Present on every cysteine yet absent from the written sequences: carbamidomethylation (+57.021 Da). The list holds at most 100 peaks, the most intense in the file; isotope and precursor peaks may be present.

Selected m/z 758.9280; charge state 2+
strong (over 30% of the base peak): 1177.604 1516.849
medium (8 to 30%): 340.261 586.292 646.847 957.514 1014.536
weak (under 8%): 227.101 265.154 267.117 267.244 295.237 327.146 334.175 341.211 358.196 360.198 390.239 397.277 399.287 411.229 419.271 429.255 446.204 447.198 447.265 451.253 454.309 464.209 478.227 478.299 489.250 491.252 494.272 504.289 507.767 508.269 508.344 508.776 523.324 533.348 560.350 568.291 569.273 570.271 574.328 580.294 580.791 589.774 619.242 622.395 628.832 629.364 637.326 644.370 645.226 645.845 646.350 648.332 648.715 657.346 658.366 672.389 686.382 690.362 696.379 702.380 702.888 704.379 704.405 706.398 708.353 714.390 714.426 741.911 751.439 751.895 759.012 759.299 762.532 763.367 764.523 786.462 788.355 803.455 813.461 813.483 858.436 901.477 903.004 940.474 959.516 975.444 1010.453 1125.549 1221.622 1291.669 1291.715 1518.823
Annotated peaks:
- 360.20: y3 +NAR
- 489.25: y4 +E
- 586.29: y5 +P
- 714.39: y6 +K
- 813.46: y7 +V
- 957.51: y9 +GS
- 1014.54: y10 +G
- 507.77: y10^2
- 1177.60: y11 +Y
- 645.85: y12^2 +L
- 702.38: y13^2 +I
- 340.26: b3 +LIL
- 560.35: b5 +YG
- 704.41: b7 +GS
- 803.46: b8 +V
- 568.29: y5-H2O
- 569.27: y5-NH3
- 696.38: y6-H2O
- 940.47: y9-NH3
- 580.29: y11-H2O^2
- 580.79: y11-NH3^2
- 637.33: y12-NH3^2
- 686.38: b7-H2O
- 1516.85: prec
- 334.18: LYG internal
- 390.24: ILY internal
- 570.27: y5-NH3 13C
- 646.35: y12^2 13C
- 646.85: y12^2 13C2
- 702.89: y13^2 13C
Leading candidate: LILYGGSVKPENAR
Confidence: 0.99
Lower-ranked matches: none in contention
Modified residues: none
Molecular formula: C68H113N19O20
Error: +0.3 ppm
Intensity explained: 71%
Source protein: Triosephosphate isomerase (tpiA, Q9A733)
Location: 210-223
Organism: Caulobacter vibrioides

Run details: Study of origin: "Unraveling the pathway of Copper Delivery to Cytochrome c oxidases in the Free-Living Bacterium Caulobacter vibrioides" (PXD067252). Species of origin: Caulobacter vibrioides NA1000. Recorded for this sample: strain: NA1000; material: whole cells. Protease: trypsin. Acquisition instrument: timsTOF Pro.